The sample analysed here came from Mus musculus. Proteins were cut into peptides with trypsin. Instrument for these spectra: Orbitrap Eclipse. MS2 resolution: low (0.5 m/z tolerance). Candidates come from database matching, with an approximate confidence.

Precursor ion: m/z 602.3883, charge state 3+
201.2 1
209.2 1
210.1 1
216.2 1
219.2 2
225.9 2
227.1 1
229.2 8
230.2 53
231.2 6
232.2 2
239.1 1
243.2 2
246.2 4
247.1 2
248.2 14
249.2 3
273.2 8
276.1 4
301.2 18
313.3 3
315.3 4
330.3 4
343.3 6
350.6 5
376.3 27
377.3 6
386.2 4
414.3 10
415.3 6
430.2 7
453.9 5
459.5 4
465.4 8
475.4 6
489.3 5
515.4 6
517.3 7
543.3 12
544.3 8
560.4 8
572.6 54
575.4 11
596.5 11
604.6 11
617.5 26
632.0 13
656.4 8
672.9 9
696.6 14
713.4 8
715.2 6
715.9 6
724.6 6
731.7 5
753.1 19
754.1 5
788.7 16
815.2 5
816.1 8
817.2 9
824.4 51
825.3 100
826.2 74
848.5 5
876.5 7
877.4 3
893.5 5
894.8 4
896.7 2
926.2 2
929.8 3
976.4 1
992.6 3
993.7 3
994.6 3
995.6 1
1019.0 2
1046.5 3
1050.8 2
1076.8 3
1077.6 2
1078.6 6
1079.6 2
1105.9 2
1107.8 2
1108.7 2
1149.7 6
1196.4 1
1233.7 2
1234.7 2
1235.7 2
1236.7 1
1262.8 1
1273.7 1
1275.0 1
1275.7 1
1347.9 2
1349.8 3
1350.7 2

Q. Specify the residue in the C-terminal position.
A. Residue: lysine (K).

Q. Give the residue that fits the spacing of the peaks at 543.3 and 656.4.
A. It works out to 113.1, which fits leucine or isoleucine (L/I) (residue mass 113.1).

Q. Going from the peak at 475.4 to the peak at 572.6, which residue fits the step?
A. They sit 97.2 apart, and that matches proline (P) (residue mass 97.1).

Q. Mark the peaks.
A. 273.2 (a1), 301.2 (b1), 376.3 (y1), 377.3 (y1 isotope), 414.3 (b2), 465.4 (y4++), 475.4 (y2), 515.4 (a3), 543.3 (b3), 572.6 (y3), 575.4 (y6++), 596.5 (p-H2O+++), 617.5 (b7++), 632.0 (y7++), 656.4 (b4), 696.6 (y8++), 713.4 (b5), 753.1 (y9++), 876.5 (b6), 877.4 (b6 isotope), 929.8 (y4), 1149.7 (y6)

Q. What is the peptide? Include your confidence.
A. [TMT6plex]-AIELGYK[TMT6plex]PVK[TMT6plex]
Match confidence: firm, 99%